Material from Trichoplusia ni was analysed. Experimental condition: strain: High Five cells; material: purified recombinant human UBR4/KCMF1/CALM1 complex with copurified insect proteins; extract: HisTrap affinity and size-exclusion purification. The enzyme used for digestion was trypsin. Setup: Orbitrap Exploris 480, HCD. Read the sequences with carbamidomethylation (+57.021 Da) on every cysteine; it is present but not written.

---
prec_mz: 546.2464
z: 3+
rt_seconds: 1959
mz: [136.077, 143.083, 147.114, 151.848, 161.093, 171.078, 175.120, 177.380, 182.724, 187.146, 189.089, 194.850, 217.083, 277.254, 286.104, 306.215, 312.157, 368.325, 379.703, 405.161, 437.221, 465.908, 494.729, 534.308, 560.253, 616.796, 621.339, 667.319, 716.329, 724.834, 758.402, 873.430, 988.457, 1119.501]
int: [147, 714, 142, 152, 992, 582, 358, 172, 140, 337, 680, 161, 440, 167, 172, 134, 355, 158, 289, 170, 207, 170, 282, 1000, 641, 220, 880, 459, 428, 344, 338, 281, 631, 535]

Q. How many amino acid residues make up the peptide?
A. The peptide has 14 residues.

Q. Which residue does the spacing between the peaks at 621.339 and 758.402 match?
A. The observed gap, 137.063, agrees with the residue mass of histidine (H), 137.059.

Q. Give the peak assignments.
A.
imm Y	136.077
a2	161.093
b2-H2O	171.078
y1	175.120
b2	189.089
internal TD	217.083
b3-H2O	286.104
y6++	379.703
b4	405.161
y7++	437.221
y8++	494.729
y4	534.308
y9++	560.253
y10++	616.796
y5	621.339
y11++	667.319
y12++	724.834
y6	758.402
y7	873.430
y8	988.457
y9	1119.501

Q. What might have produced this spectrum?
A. STDTLMDDHSPVYR
Posterior probability: 0.99

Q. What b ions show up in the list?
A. b2 and b4.